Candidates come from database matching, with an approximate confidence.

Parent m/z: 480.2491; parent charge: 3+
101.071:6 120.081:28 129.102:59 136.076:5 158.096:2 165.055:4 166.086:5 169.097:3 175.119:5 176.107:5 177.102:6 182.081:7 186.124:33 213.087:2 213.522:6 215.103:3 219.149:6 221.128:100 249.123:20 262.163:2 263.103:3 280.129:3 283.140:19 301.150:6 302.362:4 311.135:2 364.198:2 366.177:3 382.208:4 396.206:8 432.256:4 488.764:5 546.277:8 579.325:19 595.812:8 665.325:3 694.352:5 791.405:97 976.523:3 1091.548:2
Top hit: TFVDGKPDFSVAR, probability 99%
Modified residues: none | Formula: C65H99N17O20 | Theoretical neutral mass: 1437.7252 Da | Intensity explained: 70% | Protein's organism: Legionella pneumophila | Neutral mass: 1437.725 Da | Order taken from the database: T1-F2, G5-K6, S10-A12
Marked peaks: 221.128 a2; 791.405 y7; 186.124 int GK; 120.081 immonium F; 249.123 b2; 579.325 y5; 595.812 y11++; 546.277 y10++; 396.206 y7++; 301.150 int DGK; 175.119 y1; 488.764 y9++; 694.352 y6; 432.256 y4; 976.523 y9; 215.103 int VD; 263.103 int DF; 213.087 int PD; 1091.548 y10

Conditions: Sample source (organism): Legionella pneumophila. Digestion enzyme: trypsin. The fragmentation method was HCD, and the measurements were made on Q Exactive.